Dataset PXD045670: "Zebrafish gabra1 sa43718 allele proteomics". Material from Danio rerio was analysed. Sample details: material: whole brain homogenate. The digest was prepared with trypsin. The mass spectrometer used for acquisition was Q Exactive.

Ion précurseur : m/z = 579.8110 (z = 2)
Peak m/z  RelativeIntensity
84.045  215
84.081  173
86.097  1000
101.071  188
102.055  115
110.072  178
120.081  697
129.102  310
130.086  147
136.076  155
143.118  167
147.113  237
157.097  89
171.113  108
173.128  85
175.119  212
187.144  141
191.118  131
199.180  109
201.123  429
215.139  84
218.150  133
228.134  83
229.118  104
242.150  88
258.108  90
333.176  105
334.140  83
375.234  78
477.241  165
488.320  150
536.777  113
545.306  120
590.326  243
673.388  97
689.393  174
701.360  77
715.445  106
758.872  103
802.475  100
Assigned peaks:
86.097 → immonium L/I
84.045 → immonium E-H2O
175.119 → y_1
488.320 → y_4
102.055 → a_1
715.445 → y_6
375.234 → y_3
Top candidate: ENAENIILSR
Confidence in the match: 0.80
Runners-up: DLQQQLVDAK as its M+1 isotope (confidence 0.10)
Precursor neutral mass: 1157.607 Da